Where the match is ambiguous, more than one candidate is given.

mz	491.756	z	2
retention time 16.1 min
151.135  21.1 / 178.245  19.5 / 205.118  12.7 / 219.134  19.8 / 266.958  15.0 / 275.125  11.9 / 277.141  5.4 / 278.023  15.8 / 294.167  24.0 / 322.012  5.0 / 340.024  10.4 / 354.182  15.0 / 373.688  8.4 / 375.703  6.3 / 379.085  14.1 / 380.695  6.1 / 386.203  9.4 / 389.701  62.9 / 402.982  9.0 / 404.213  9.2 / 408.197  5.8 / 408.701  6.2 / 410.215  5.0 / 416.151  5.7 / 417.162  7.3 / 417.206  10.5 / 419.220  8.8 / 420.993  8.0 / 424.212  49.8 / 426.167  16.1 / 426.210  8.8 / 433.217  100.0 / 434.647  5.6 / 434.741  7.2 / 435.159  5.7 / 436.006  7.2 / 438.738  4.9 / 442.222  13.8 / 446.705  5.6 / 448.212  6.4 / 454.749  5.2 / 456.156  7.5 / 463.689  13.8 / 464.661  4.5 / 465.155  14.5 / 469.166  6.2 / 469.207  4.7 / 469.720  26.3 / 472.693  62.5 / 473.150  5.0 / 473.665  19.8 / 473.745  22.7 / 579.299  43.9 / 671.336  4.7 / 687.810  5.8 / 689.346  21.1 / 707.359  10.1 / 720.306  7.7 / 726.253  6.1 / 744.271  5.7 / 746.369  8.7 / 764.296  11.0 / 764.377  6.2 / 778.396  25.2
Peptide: HRIGDQASV
Assignment confidence: almost certain, 99%
Formula: C40H67N15O14
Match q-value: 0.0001
Source protein: Nesprin-1 (SYNE1, Q8NF91)
Location: 7049-7057
Observed mass: 981.497 Da
Order not shown by the fragments: H1-R2, I3-D5
Matched peaks:
y2: 205.118
y4: 404.213
y7: 689.346
b2: 294.167
b5: 579.299
b6: 707.359
b6(2+): 354.182
b7: 778.396
b7(2+): 389.701
b8(2+): 433.217
y4-H2O: 386.203
y7-H2O: 671.336
b2-NH3: 277.141
b7-H2O(2+): 380.695
b8-H2O(2+): 424.212

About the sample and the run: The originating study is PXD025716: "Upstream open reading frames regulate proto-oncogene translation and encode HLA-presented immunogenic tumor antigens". The material is from Homo sapiens. Sample conditions: material: CD34-enriched hematopoietic progenitor cells from mobilized blood; clinical group: benign (no hematological malignancy); extract: HLA class I peptides (W6/32 immunoaffinity); method: nano-LC-MS/MS, Orbitrap Fusion Lumos, CID, positive. The peptides went into the measurement without being digested by a protease. The peptide ions were fragmented by CID.